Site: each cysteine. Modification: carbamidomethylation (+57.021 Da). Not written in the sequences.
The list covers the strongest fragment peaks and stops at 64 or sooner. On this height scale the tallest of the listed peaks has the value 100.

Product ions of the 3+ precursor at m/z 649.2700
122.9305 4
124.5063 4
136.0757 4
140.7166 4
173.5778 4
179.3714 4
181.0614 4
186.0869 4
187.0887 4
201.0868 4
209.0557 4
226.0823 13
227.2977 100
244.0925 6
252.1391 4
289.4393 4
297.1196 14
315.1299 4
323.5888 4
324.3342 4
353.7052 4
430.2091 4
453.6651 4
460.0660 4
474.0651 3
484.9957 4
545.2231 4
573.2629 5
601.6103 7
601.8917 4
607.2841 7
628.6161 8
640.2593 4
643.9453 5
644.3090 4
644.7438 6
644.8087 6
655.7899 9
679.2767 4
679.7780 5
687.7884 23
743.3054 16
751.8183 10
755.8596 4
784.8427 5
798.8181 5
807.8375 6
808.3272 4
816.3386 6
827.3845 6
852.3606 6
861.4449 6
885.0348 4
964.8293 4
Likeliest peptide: ENAEQGEVDM(+15.99)ESHRNAN
Assignment confidence: 90%
Alternative assignments: none
Mods: oxidation on M10 | Formula: C74H116N26O34S | Calculated mass: 1944.7868 Da | Precursor mass error: +0.7 ppm | Matched intensity: 29% | From protein: CD99 antigen (CD99, P14209) | Organism: Homo sapiens | Observed mass: 1944.788 Da | Specificity: one end was not made by the enzyme
Annotated peaks: [(186.0869, "y2-H2O"), (226.0823, "b2-H2O"), (244.0925, "b2"), (297.1196, "b3-H2O"), (315.1299, "b3"), (545.2231, "y9++"), (655.7899, "y12-CH4SO++"), (679.2767, "y12-NH3++"), (679.7780, "y12-NH3++ 13C"), (687.7884, "y12++"), (743.3054, "y13-NH3++"), (751.8183, "y13++"), (816.3386, "y14++")]

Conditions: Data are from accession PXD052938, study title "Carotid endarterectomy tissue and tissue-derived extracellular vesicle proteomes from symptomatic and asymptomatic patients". The sample is from Homo sapiens. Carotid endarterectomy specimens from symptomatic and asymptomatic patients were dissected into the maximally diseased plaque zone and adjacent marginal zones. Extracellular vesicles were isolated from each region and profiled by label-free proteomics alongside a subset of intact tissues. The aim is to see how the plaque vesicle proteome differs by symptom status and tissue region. Proteins were digested with trypsin. The fragmentation method was HCD, and the measurements were made on Orbitrap Exploris 480.